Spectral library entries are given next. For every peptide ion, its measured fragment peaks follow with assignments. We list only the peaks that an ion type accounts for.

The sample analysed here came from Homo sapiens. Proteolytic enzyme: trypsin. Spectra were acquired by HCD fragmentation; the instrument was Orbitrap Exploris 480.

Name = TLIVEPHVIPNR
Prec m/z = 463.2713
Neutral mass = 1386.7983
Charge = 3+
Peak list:
110.071 = 7% "imm H"
175.118 = 6% "y1"
185.164 = 17% "int(IV-CO)"
187.143 = 100% "a2"
197.128 = 1% "b2-H2O"
199.179 = 6% "int(LI-CO)"
201.122 = 5% "int(VE-CO)"
207.123 = 5% "int(PH-CO)"
209.138 = 1% "int(HV-CO)"
213.159 = 12% "int(IV)"
215.138 = 22% "b2"
227.174 = 3% "int(LI)"
229.117 = 5% "int(VE)"
235.118 = 22% "int(PH)"
237.131 = 3% "int(HV)"
334.186 = 5% "int(PHV)"
342.201 = 2% "int(IVE)"
346.150 = 2% "int(EPH-H2O)"
364.159 = 2% "int(EPH)"
368.215 = 30% "y6++"
369.185 = 3% "y3-NH3"
386.212 = 20% "y3"
408.231 = 1% "y7-NH3++"
416.741 = 49% "y7++"
447.269 = 3% "int(PHVI)"
472.257 = 13% "y8-H2O++"
481.261 = 4% "y8++"
499.296 = 21% "y4"
530.798 = 6% "y9++"
587.338 = 7% "y10++"
598.364 = 33% "y5"
735.420 = 10% "y6"
832.474 = 30% "y7"
943.501 = 1% "y8-H2O"
961.516 = 9% "y8"
1060.583 = 3% "y9"
Certainty: 0.99

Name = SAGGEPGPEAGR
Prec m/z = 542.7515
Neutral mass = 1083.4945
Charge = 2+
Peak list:
112.086 = 1% "imm R-NH3"
115.049 = 6% "int(GG)"
131.081 = 19% "a2"
141.065 = 2% "b2-H2O"
155.080 = 3% "int(PG)"
158.091 = 1% "y1-NH3"
159.075 = 14% "b2"
175.118 = 5% "y1"
186.086 = 1% "int(AGG)"
187.070 = 4% "int(GE)"
198.086 = 2% "b3-H2O"
216.096 = 7% "b3"
227.103 = 2% "int(EP)"
232.138 = 3% "y2"
244.091 = 8% "int(GGE)"
245.123 = 2% "a4"
255.108 = 3% "b4-H2O"
273.117 = 7% "b4"
284.123 = 1% "int(GEP)"
293.648 = 2% "y6++"
303.176 = 7% "y3"
315.127 = 1% "int(AGGE)"
342.175 = 30% "y7++"
374.163 = 4% "a5"
381.173 = 2% "int(EPGP)"
384.149 = 4% "b5-H2O"
402.158 = 4% "b5"
432.215 = 1% "y4"
452.210 = 1% "int(PGPEA)"
529.269 = 9% "y5"
586.290 = 14% "y6"
666.319 = 4% "y7-NH3"
683.342 = 100% "y7"
794.369 = 1% "y8-H2O"
812.382 = 3% "y8"
869.403 = 4% "y9"
926.425 = 15% "y10"
Certainty: 0.99

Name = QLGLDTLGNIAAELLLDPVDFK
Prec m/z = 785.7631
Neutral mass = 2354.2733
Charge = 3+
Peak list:
115.086 = 4% "int(AA-CO)"
120.080 = 12% "imm F"
129.102 = 8% "y1-H2O"
130.086 = 5% "y1-NH3"
143.081 = 8% "int(AA)"
147.112 = 11% "y1"
169.134 = 7% "int(PV-CO)"
172.071 = 5% "int(GN)"
173.091 = 3% "int(AE-CO)"
197.127 = 10% "int(PV)"
199.179 = 8% "int(LL-CO)"
201.086 = 15% "int(AE)"
201.122 = 3% "int(LD-CO)"
214.154 = 8% "a2"
215.138 = 4% "int(TL)"
227.175 = 5% "int(LL)"
229.117 = 3% "int(LD)"
242.149 = 5% "b2"
243.132 = 4% "int(EL)"
272.123 = 11% "int(AAE)"
285.155 = 3% "int(LGN)"
294.179 = 25% "y2"
299.170 = 3% "b3"
312.153 = 26% "int(DPV)"
314.168 = 7% "int(AEL)"
342.201 = 4% "int(LLD)"
385.208 = 4% "int(IAAE)"
387.186 = 4% "int(GLDT)"
409.206 = 20% "y3"
427.180 = 10% "int(DPVD)"
459.219 = 6% "int(PVDF)"
508.274 = 4% "y4"
509.273 = 5% "b5-H2O"
510.259 = 3% "b5-NH3"
527.283 = 3% "b5"
587.319 = 4% "y5-H2O"
605.326 = 100% "y5"
610.319 = 5% "b6-H2O"
611.297 = 9% "b6-NH3"
628.325 = 6% "b6"
720.352 = 35% "y6"
723.402 = 4% "b7-H2O"
741.416 = 7% "b7"
781.412 = 4% "b8-NH3"
798.434 = 7% "b8"
833.436 = 39% "y7"
894.467 = 13% "b9-H2O"
895.454 = 15% "b9-NH3"
912.474 = 33% "b9"
946.519 = 29% "y8"
1007.556 = 5% "b10-H2O"
1008.530 = 14% "b10-NH3"
1025.558 = 10% "b10"
1059.604 = 12% "y9"
1079.577 = 5% "b11-NH3"
1096.599 = 6% "b11"
1167.630 = 5% "b12"
1188.654 = 7% "y10"
1259.681 = 12% "y11"
1278.666 = 3% "b13-H2O"
1279.669 = 4% "b13-H2O 13C"
1296.673 = 12% "b13"
1330.721 = 6% "y12"
Certainty: 0.99

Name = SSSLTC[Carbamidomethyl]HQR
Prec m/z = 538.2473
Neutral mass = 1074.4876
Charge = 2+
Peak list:
110.071 = 15% "imm H"
147.076 = 34% "a2"
157.060 = 14% "b2-H2O"
158.092 = 17% "y1-NH3"
175.117 = 68% "y1"
244.092 = 44% "b3-H2O"
303.177 = 23% "y2"
440.233 = 30% "y3"
451.216 = 27% "y7++"
600.265 = 54% "y4"
701.314 = 100% "y5"
814.400 = 30% "y6"
901.428 = 49% "y7"
Certainty: 0.99